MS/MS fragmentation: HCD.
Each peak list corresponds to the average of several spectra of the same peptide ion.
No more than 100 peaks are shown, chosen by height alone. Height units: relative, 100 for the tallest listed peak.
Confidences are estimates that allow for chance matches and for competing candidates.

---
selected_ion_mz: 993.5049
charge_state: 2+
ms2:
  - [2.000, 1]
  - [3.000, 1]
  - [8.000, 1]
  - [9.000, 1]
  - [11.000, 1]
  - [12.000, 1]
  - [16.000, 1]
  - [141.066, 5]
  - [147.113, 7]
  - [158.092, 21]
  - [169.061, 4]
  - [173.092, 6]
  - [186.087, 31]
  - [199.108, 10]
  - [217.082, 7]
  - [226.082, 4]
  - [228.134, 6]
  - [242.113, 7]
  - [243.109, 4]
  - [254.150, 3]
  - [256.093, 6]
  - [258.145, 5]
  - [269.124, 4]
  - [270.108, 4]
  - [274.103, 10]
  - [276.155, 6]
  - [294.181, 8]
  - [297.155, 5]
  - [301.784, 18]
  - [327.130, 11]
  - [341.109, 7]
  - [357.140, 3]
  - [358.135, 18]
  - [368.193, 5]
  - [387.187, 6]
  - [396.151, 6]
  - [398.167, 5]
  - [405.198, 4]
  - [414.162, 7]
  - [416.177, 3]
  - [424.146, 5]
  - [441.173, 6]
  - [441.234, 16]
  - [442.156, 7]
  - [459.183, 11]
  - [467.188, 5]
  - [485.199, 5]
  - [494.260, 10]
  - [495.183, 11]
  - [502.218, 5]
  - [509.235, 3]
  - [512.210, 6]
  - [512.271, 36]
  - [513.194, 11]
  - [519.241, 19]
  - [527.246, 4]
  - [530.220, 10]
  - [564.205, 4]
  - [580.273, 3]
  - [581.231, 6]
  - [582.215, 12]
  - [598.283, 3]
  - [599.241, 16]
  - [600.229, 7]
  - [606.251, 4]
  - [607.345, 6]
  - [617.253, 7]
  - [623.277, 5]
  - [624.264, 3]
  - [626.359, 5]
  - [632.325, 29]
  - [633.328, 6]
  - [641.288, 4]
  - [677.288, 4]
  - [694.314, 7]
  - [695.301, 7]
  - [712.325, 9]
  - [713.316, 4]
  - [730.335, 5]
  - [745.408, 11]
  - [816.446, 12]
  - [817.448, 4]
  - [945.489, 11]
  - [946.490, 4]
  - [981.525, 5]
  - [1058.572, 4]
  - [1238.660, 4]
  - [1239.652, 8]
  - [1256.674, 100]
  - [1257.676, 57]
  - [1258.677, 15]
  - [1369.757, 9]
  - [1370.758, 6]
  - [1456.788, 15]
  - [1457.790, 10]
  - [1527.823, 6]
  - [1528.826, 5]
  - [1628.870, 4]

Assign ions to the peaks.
[(147.113, "y1+"), (276.155, "y2+"), (405.198, "y3+"), (519.241, "y4+"), (632.325, "y5+"), (745.408, "y6+"), (816.446, "y7+"), (945.489, "y8+"), (1058.572, "y9+"), (1256.674, "y11+"), (1369.757, "y12+"), (1456.788, "y13+"), (1527.823, "y14+"), (1628.870, "y15+"), (186.087, "b2+"), (243.109, "b3+"), (358.135, "b4+"), (459.183, "b5+"), (530.220, "b6+"), (617.253, "b7+"), (730.335, "b8+"), (258.145, "y2-H2O+"), (387.187, "y3-H2O+"), (502.218, "y4-NH3+"), (1238.660, "y11-H2O+"), (1239.652, "y11-NH3+"), (169.061, "b2-NH3+"), (226.082, "b3-NH3+"), (341.109, "b4-NH3+"), (441.173, "b5-H2O+"), (442.156, "b5-NH3+"), (512.210, "b6-H2O+"), (513.194, "b6-NH3+"), (599.241, "b7-H2O+"), (600.229, "b7-NH3+"), (712.325, "b8-H2O+"), (713.316, "b8-NH3+"), (158.092, "a2+"), (173.092, "int TA"), (199.108, "int PT"), (217.082, "int DT"), (228.134, "int LN"), (256.093, "int GDT-H2O"), (274.103, "int GDT"), (441.234, "int PTIE"), (512.271, "int PTIEA"), (633.328, "y5+ 13C"), (817.448, "y7+ 13C"), (946.490, "y8+ 13C"), (1257.676, "y11+ 13C"), (1258.677, "y11+ 13C2"), (1370.758, "y12+ 13C"), (1457.790, "y13+ 13C"), (1528.826, "y14+ 13C")]

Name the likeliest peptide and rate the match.
NAGDTASIPTIEAILNEEK
Estimated confidence: secure

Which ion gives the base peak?
m/z 1256.674 corresponds to y11+, i.e. the last 11 residues (PTIEAILNEEK), charge 1+.

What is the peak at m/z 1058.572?
What appears at m/z 1058.572 is y9+, namely the last 9 residues (IEAILNEEK), charge 1+.

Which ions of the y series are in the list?
y1, y2, y3, y4, y5, y6, y7, y8, y9, y11, y12, y13, y14 and y15.

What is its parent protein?
Protein YciE (yciE, P21363), residues 120 to 138.